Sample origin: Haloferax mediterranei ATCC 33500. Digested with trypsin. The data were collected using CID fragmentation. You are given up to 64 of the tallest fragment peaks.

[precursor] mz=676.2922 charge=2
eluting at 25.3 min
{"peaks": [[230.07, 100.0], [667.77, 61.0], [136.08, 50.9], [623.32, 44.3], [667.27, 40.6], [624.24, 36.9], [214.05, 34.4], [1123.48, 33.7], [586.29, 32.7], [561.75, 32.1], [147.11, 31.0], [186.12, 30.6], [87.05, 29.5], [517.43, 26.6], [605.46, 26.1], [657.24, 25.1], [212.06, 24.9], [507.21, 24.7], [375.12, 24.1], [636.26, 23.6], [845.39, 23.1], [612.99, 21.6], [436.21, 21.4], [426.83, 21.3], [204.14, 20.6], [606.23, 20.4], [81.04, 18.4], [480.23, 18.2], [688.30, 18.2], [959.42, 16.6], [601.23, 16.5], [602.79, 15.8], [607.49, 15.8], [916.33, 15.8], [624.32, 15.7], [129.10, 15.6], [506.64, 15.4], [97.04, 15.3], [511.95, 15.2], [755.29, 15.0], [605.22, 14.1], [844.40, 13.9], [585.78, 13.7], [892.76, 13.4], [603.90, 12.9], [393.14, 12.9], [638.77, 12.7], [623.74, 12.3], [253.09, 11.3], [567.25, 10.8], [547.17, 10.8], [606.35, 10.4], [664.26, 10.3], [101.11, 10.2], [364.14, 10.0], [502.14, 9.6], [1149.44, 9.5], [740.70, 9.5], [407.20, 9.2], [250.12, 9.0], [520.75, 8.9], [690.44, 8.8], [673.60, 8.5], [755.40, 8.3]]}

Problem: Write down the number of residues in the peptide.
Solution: It contains 12 residues.

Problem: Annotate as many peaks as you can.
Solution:
147.11 → y1
204.14 → y2
436.21 → y4
688.30 → y6
844.40 → y8
959.42 → y9
561.75 → y10^2
230.07 → b2
393.14 → b3
664.26 → b6
916.33 → b8
186.12 → y2-18
212.06 → b2-18
375.12 → b3-18
547.17 → b5-18
636.26 → a6
667.27 → precursor-18^2
667.77 → precursor-17^2
87.05 → immonium N
101.11 → immonium K
136.08 → immonium Y

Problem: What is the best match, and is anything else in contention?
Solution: DNYDGVHDMTGK
Posterior probability: 90%
Other candidates: -

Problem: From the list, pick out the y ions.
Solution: y1, y2, y4, y6, y8, y9 and y10.

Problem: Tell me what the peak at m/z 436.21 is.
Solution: That's y4 at m/z 436.21, in other words the last 4 residues (MTGK), charge 1+.

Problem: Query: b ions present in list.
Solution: b2, b3, b6 and b8.